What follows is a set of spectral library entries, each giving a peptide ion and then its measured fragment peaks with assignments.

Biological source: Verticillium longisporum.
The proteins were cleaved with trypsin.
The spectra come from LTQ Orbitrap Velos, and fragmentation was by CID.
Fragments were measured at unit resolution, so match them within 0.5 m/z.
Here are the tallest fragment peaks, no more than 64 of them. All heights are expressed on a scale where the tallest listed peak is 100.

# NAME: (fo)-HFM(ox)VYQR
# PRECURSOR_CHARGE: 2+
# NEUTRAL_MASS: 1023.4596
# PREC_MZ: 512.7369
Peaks
x 166.09 I 1 id b1
x 175.23 I 1
x 291.13 I 5
x 303.15 I 2 id y2
x 313.23 I 2
x 320.08 I 6
x 338.20 I 5
x 404.21 I 11
x 405.28 I 1
x 460.03 I 2
x 466.47 I 7 id y3
x 471.96 I 12
x 481.02 I 14
x 494.38 I 2
x 495.35 I 3
x 498.79 I 13
x 499.46 I 2
x 500.66 I 1
x 503.88 I 100 id p-H2O^2+
x 551.89 I 4
x 552.53 I 2
x 559.26 I 3 id b4
x 565.40 I 4 id y4
x 589.34 I 1
x 602.38 I 1
x 608.36 I 2
x 620.26 I 16
x 621.35 I 1
x 648.30 I 1
x 686.41 I 24
x 687.53 I 2
x 690.01 I 2
x 712.34 I 7 id y5
x 733.27 I 7
x 834.56 I 2
x 850.38 I 3 id b6
x 859.45 I 5 id y6
Probability correct: 90%